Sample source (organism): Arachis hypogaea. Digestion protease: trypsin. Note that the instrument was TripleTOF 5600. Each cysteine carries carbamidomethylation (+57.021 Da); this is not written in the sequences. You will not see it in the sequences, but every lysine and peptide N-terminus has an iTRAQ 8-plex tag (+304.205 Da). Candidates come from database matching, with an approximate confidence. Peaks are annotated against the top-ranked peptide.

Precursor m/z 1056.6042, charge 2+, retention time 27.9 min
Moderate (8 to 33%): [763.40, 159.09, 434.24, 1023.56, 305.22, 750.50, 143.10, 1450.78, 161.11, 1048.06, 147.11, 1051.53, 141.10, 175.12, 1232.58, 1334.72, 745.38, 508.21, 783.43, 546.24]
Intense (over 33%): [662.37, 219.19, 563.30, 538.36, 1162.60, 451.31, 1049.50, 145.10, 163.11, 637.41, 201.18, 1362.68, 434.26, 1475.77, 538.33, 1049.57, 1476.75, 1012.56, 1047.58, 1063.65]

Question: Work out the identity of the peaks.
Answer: b1 at 434.26, y1 at 451.31, b2 at 563.30, y3 at 637.41, b3 at 662.37, y4 at 750.50, b4 at 763.40, parent-H2O^2 at 1047.58, parent-NH3^2 at 1048.06, b7 at 1049.50, y7 at 1063.65, b8 at 1162.60, b10 at 1362.68, y11 at 1450.78, b11 at 1475.77

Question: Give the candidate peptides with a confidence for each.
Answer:
* EEVTGNDIAEIVSK - very strong, 99%